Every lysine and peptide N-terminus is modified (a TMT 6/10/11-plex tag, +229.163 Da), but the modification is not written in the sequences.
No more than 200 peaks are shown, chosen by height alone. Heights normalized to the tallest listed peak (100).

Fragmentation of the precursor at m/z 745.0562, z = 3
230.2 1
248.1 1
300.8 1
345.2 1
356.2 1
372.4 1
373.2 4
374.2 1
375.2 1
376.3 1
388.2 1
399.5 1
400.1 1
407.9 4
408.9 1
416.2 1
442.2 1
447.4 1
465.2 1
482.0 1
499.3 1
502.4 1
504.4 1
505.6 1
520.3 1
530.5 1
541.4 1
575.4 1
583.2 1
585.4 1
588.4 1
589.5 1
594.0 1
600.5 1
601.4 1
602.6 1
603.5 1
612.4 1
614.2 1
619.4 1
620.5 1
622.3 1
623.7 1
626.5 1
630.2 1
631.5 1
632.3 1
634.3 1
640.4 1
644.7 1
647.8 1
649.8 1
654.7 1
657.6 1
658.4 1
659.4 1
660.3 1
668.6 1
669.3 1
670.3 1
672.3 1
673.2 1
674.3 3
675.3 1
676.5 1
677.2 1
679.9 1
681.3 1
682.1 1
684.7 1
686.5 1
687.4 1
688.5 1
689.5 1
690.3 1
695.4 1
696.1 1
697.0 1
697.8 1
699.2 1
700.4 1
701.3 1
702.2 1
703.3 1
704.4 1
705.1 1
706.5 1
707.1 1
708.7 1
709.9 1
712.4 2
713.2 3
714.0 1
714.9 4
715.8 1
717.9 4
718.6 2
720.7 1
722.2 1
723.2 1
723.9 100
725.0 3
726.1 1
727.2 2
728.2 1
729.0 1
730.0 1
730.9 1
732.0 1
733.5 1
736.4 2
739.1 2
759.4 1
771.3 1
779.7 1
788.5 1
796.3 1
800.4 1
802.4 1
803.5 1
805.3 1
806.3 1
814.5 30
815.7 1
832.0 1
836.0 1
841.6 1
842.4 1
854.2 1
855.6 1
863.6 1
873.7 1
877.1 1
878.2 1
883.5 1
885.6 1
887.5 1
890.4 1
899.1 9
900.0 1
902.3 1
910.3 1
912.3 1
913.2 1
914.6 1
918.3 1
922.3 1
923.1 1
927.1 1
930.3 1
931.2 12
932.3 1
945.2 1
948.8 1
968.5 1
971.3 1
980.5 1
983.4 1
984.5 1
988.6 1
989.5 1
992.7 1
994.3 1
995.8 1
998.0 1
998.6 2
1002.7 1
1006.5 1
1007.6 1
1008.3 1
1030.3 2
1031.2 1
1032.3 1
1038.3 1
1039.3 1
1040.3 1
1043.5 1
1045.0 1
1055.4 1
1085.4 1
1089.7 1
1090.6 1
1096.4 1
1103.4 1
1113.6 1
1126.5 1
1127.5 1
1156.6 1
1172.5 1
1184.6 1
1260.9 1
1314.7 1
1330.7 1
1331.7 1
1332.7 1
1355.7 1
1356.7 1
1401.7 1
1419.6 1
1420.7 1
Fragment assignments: 373.2 is y3 +VVR, 814.5 is y7, 407.9 is y7^2, 714.9 is y13^2, 931.2 is b15^2, 1030.3 is b17^2 +VV, 739.1 is precursor-18^3, 374.2 is y3 13C, 815.7 is y7 13C
Likeliest peptide: DAM[+15.9949]LELNASNDRGIDVVR (very likely, 90%)
Precursor mass error: +4.3 ppm
Matched intensity: 23%
Bond coverage: 4 of 17
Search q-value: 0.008
Protein match: Replication factor C subunit 2 (RFC2, P35250)
Residues: 100-117
Neutral mass: 2232.147 Da
Residues whose order the peaks leave open: D1-E5, L6-D11, R12-D15

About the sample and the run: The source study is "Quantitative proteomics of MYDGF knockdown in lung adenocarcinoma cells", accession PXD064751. Taxon: Homo sapiens. Protease: trypsin. How were the spectra acquired? On Orbitrap Fusion Lumos, using CID. The fragment scans are low resolution (about ±0.5 m/z).